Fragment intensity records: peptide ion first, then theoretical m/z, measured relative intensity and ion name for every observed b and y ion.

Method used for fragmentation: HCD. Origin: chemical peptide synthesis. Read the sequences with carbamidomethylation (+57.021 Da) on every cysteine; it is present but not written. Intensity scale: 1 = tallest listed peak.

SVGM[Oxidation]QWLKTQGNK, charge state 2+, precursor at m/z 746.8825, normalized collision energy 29
[147.113,0.238] [y1]
[187.108,0.107] [b2]
[244.129,0.226] [b3]
[261.156,0.107] [y2]
[318.177,0.238] [y3]
[391.165,0.155] [b4]
[446.236,0.131] [y4]
[519.223,0.095] [b5]
[547.283,0.345] [y5]
[551.804,0.060] [y9^2]
[625.322,0.119] [y10^2]
[653.832,1.000] [y11^2]
[675.378,0.393] [y6]
[703.366,0.131] [y12^2]
[705.302,0.083] [b6]
[788.462,0.369] [y7]
[818.387,0.060] [b7]
[974.542,0.369] [y8]
[1102.600,0.214] [y9]
[1175.588,0.060] [b10]
[1306.657,0.107] [y11]
[1346.652,0.060] [b12]

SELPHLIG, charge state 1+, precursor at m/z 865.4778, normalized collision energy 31
[217.082,0.200] [b2]
[330.166,0.190] [b3]
[427.219,0.100] [b4]
[439.266,0.210] [y4]
[536.319,0.720] [y5]
[564.278,0.920] [b5]
[677.362,1.000] [b6]
[790.446,0.490] [b7]

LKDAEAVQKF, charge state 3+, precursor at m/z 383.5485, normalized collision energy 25
[166.086,0.212] [y1]
[211.624,0.035] [y3^2]
[214.629,0.012] [b4^2]
[242.186,0.129] [b2]
[261.158,0.376] [y4^2]
[279.150,0.235] [b5^2]
[294.181,0.847] [y2]
[296.676,0.059] [y5^2]
[314.669,0.188] [b6^2]
[357.213,0.118] [b3]
[422.240,1.000] [y3]
[428.250,0.177] [b4]
[518.277,0.353] [y9^2]
[521.308,0.718] [y4]
[557.293,0.435] [b5]
[592.345,0.553] [y5]
[628.330,0.941] [b6]
[721.388,0.024] [y6]
[727.398,0.059] [b7]
[792.425,0.024] [y7]
[907.452,0.024] [y8]

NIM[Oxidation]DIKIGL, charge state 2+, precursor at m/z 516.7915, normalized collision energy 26
[132.102,0.050] [y1]
[189.123,0.110] [y2]
[228.134,0.310] [b2]
[302.207,0.040] [y3]
[375.170,0.110] [b3]
[403.228,0.120] [y7^2]
[430.302,0.180] [y4]
[451.244,0.030] [b8^2]
[459.770,0.250] [y8^2]
[490.197,0.080] [b4]
[543.386,0.110] [y5]
[603.281,0.070] [b5]
[658.413,0.310] [y6]
[731.376,0.020] [b6]
[805.449,1.000] [y7]
[844.460,0.080] [b7]
[901.481,0.030] [b8]

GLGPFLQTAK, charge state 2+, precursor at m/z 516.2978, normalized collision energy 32
[147.113,0.150] [y1]
[171.113,0.450] [b2]
[218.150,0.090] [y2]
[228.134,0.130] [b3]
[319.198,0.230] [y3]
[325.187,0.010] [b4]
[354.208,0.060] [y6^2]
[402.734,1.000] [y7^2]
[431.245,0.410] [y8^2]
[447.256,0.360] [y4]
[472.255,0.020] [b5]
[560.340,0.700] [y5]
[707.409,0.920] [y6]
[804.461,0.380] [y7]
[861.483,0.960] [y8]

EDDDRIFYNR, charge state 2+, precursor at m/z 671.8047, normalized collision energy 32
[175.119,0.229] [y1]
[245.077,0.086] [b2]
[289.162,0.057] [y2]
[434.743,0.600] [y6^2]
[452.225,0.114] [y3]
[492.257,1.000] [y7^2]
[549.770,0.686] [y8^2]
[599.294,0.257] [y4]
[607.283,0.143] [y9^2]
[631.232,0.057] [b5]
[712.378,0.200] [y5]
[744.316,0.029] [b6]
[891.384,0.086] [b7]
[1054.448,0.057] [b8]
[1168.491,0.057] [b9]

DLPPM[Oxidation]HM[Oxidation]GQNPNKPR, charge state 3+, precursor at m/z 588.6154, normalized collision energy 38
[175.119,0.140] [y1]
[229.118,0.180] [b2]
[272.172,0.460] [y2]
[306.185,0.420] [y5^2]
[363.206,0.060] [y6^2]
[400.267,0.150] [y3]
[455.746,0.040] [y8^2]
[514.310,0.280] [y4]
[529.264,0.060] [y9^2]
[597.793,0.160] [y10^2]
[611.362,1.000] [y5]
[671.311,0.080] [y11^2]
[719.838,0.140] [y12^2]
[725.405,0.280] [y6]
[768.364,0.150] [y13^2]
[910.485,0.250] [y8]
[1057.521,0.070] [y9]
[1194.580,0.080] [y10]

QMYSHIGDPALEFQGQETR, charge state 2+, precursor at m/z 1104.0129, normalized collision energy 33
[175.119,0.040] [y1]
[260.106,0.050] [b2]
[276.167,0.100] [y2]
[590.289,0.100] [y5]
[647.261,0.140] [b5]
[718.348,0.050] [y6]
[760.345,0.120] [b6]
[817.366,0.040] [b7]
[849.416,0.090] [y15^2]
[865.416,0.140] [y7]
[892.932,0.050] [y16^2]
[932.393,0.120] [b8]
[974.463,0.050] [y17^2]
[994.459,0.090] [y8]
[1107.543,0.070] [y9]
[1275.633,1.000] [y11]
[1390.660,0.070] [y12]
[1447.681,0.340] [y13]
[1560.765,0.090] [y14]

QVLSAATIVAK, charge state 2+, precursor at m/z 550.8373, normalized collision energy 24
[147.113,0.622] [y1]
[218.150,0.089] [y2]
[228.134,0.422] [b2]
[317.218,0.089] [y3]
[341.218,0.133] [b3]
[380.732,0.067] [y8^2]
[430.302,0.044] [y4]
[437.274,0.222] [y9^2]
[531.350,0.200] [y5]
[602.387,0.556] [y6]
[673.424,0.467] [y7]
[760.456,0.889] [y8]
[873.540,1.000] [y9]
[972.609,0.067] [y10]

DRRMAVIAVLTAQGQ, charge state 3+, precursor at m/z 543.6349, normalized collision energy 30
[147.076,0.479] [y1]
[204.098,0.490] [y2]
[332.156,0.041] [y3]
[421.737,0.020] [b7^2]
[457.255,0.122] [b8^2]
[506.790,0.347] [b9^2]
[563.332,0.428] [b10^2]
[613.856,0.602] [b11^2]
[649.374,0.531] [b12^2]
[713.403,1.000] [b13^2]
[741.914,0.521] [b14^2]

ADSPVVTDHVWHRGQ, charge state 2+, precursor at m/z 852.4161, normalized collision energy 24
[147.076,0.010] [y1]
[360.199,0.070] [y3]
[460.236,0.020] [y7^2]
[470.225,0.040] [b5]
[497.258,0.090] [y4]
[568.273,0.020] [y9^2]
[569.293,0.050] [b6]
[617.807,0.090] [y10^2]
[683.337,0.140] [y5]
[715.868,0.280] [y12^2]
[750.871,0.090] [b13^2]
[759.384,1.000] [y13^2]
[779.381,0.060] [b14^2]
[782.406,0.060] [y6]
[785.368,0.060] [b8]
[919.465,0.200] [y7]
[922.427,0.050] [b9]
[1021.495,0.110] [b10]
[1034.491,0.060] [y8]
[1135.539,0.170] [y9]
[1207.574,0.070] [b11]
[1234.608,0.060] [y10]
[1333.676,0.020] [y11]
[1344.633,0.030] [b12]

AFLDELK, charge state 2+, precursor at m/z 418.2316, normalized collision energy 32
[147.113,0.240] [y1]
[219.113,0.260] [b2]
[260.197,0.470] [y2]
[389.239,0.150] [y3]
[504.266,0.460] [y4]
[617.350,1.000] [y5]
[764.419,0.160] [y6]